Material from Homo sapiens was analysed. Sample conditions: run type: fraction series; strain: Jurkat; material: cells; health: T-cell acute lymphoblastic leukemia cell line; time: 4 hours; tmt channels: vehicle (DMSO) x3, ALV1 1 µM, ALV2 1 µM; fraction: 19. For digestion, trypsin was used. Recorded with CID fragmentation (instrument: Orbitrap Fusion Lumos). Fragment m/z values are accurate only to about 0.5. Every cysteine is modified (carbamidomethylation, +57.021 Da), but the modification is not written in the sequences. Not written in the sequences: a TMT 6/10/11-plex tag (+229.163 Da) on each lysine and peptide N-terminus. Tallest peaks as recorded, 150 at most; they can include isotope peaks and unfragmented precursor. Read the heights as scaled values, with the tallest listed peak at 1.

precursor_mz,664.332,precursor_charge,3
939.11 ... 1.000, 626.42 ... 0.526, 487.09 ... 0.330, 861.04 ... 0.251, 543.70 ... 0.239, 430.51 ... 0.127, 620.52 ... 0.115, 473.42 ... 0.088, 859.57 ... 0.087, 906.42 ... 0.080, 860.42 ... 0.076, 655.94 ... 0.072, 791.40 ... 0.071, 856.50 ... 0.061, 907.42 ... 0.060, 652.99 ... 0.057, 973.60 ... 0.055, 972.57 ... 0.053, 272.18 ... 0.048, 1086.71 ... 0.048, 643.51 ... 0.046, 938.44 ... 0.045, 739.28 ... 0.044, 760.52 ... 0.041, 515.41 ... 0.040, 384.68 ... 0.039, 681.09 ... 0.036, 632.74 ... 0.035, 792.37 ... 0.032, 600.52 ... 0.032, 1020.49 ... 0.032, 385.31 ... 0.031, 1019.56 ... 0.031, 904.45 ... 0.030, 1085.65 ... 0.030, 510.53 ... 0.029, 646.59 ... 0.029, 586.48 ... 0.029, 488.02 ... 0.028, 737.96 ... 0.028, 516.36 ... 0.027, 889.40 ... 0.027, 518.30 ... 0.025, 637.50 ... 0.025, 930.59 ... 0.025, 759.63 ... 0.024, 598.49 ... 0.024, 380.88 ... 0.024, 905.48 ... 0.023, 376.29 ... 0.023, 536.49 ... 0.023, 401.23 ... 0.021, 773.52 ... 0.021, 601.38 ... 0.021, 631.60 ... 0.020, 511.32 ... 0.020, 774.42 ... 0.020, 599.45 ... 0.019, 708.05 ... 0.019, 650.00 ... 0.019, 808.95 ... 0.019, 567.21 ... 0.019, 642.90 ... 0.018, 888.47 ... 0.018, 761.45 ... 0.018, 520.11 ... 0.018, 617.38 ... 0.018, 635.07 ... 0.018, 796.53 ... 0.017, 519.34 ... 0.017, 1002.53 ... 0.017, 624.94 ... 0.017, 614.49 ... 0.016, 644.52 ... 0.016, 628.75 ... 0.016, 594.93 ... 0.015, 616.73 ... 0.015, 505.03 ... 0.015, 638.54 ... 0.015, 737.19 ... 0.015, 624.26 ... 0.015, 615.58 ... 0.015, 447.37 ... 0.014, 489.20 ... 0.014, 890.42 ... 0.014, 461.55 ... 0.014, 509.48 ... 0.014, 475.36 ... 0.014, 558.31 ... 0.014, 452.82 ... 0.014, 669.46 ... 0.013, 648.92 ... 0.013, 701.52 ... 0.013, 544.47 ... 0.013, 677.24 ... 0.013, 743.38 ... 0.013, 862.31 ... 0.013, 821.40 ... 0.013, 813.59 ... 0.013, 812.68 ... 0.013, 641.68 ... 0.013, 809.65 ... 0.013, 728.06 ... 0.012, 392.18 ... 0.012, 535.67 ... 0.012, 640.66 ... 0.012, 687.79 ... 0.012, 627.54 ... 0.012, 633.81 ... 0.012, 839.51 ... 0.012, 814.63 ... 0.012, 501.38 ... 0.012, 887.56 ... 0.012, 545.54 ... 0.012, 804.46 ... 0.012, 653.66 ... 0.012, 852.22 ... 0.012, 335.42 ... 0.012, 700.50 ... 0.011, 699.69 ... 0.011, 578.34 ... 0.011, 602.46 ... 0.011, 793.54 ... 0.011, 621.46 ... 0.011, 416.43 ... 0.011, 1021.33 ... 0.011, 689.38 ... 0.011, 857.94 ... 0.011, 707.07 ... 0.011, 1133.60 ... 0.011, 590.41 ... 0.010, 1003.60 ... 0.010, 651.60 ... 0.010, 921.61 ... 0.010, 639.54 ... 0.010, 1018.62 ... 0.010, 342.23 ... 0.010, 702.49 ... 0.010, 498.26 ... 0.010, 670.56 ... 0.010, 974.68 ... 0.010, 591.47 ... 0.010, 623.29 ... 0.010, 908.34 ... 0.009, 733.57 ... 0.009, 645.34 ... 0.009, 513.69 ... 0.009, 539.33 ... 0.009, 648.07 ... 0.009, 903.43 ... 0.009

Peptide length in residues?
The peptide has 15 residues.

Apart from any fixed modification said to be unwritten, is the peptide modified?
Yes, the peptide is modified: oxidation on M11.

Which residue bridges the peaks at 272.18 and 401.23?
Gap of 129.05 observed, consistent with residue mass 129.04 for glutamate (E).

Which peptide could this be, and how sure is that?
DAALCVLIDEM(ox)NERP
Assignment confidence: 0.99
Also possible: none found

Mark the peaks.
y2 (272.18), y3 (401.23), b6 2+ (430.51), b7 2+ (487.09), y8 2+ (510.53), y4 (515.41), b8 2+ (543.70), b4 (600.52), b5 (760.52), b5 M+1 (761.45), y6 (791.40), y6 M+1 (792.37), b6 (859.57), y7 (906.42), y7 M+1 (907.42), b7 (972.57), y8 (1019.56), b8 (1085.65)

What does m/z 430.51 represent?
mz=430.51; ion=b6 2+; description=the first 6 residues (DAALCV), charge 2+